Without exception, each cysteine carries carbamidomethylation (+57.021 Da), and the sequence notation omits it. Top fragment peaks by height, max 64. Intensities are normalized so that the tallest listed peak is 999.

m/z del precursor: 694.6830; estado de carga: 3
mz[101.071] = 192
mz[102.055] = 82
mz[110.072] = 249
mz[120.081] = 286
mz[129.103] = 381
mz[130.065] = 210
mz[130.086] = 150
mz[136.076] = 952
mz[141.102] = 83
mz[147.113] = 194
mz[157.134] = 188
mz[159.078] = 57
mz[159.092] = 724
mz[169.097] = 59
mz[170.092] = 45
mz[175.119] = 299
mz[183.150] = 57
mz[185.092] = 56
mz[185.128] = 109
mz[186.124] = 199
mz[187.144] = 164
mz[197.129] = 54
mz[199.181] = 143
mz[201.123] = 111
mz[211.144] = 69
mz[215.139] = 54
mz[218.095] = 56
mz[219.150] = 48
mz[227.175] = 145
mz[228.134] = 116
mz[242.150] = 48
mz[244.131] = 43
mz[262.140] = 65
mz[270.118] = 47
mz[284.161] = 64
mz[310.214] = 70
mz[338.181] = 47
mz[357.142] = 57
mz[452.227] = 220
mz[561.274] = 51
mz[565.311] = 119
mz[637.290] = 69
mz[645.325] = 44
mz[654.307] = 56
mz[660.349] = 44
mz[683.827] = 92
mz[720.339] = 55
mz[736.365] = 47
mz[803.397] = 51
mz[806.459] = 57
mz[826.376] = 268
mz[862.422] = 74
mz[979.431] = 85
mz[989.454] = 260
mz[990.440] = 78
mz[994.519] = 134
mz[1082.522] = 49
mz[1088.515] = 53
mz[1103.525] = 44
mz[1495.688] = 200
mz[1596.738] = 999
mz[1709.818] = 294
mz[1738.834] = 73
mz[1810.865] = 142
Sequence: SLNHPNYYVSTLQLYNR
Probability: 99%
Mods: none | Calculated monoisotopic mass: 2081.0330 Da | Backbone bonds with an ion: 8 of 16 | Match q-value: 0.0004 | Residues the ladder does not order: S1-L2, N3-H4, P5-Y7, S10-T11, L12-Q13, L14-N16
Peak labels:
  175.119 y1
  565.311 y4
  806.459 y6
  994.519 y8
  201.123 b2
  452.227 b4
  826.376 b7
  989.454 b8
  1088.515 b9
  101.071 immonium Q
  110.072 immonium H
  136.076 immonium Y

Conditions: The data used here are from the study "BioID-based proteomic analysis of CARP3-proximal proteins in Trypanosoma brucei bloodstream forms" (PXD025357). The sample comes from Trypanosoma brucei. The proteins were cleaved with trypsin. Analysis was carried out on Q Exactive. Fragments with a clear isotope pattern were recalculated as singly charged ions.